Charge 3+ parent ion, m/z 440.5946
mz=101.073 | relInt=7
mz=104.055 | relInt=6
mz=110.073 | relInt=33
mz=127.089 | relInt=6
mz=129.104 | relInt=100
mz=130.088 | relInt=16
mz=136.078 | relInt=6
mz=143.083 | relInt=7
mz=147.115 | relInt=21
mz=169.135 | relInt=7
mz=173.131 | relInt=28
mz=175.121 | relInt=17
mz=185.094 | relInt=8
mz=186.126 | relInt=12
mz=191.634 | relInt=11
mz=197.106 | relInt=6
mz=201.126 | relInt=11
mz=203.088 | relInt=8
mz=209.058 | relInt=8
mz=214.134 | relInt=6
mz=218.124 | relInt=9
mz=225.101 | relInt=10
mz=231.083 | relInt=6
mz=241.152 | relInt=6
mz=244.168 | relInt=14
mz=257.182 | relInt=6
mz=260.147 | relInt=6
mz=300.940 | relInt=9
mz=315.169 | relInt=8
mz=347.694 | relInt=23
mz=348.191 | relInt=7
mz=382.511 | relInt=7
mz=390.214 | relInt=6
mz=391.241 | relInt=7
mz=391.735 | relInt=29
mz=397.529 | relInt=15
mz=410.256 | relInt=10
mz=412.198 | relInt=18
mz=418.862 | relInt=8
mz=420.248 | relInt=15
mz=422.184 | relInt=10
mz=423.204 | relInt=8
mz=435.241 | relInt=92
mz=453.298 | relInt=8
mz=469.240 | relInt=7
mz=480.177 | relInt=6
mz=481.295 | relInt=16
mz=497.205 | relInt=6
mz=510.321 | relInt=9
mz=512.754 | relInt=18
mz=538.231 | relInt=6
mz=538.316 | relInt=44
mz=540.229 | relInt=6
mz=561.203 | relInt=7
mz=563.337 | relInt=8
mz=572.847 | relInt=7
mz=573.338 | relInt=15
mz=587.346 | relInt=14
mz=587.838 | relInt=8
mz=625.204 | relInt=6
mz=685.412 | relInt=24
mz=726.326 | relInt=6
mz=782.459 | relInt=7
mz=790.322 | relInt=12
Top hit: GRPVAGPGN(deam)RPLK
Reliability: 0.95
Modifications: deamidation on N9
Theoretical neutral mass: 1318.7470 Da
Precursor mass error: +11.4 ppm
Share of listed intensity explained: 36%
Backbone bonds with an ion: 7 of 12
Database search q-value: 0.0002
Neutral mass: 1318.762 Da
Residues whose order the peaks leave open: G1-R2, P3-V4, G8-N9, R10-L12
Fragment annotation:
m/z 129.10: y1-18
m/z 130.09: y1-17
m/z 147.12: y1
m/z 197.11: b2-17
m/z 214.13: b2
m/z 241.15: b5(2+)
m/z 257.18: y4(2+)
m/z 391.74: y7(2+)
m/z 410.26: b4
m/z 420.25: y8(2+)
m/z 453.30: a5
m/z 481.30: b5
m/z 510.32: a6
m/z 538.32: b6
m/z 685.41: y6
m/z 782.46: y7

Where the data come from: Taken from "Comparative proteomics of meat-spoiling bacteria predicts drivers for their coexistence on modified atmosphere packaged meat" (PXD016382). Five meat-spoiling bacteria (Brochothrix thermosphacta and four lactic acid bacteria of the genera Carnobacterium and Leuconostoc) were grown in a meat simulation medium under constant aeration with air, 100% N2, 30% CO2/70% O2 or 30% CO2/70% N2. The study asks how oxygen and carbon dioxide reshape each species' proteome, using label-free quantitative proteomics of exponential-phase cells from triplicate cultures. Experimental condition: material: bacterial cells; medium: meat simulation medium; time: exponential growth phase. The digesting enzyme was trypsin. MS instrument: Q Exactive HF-X | fragmentation: HCD.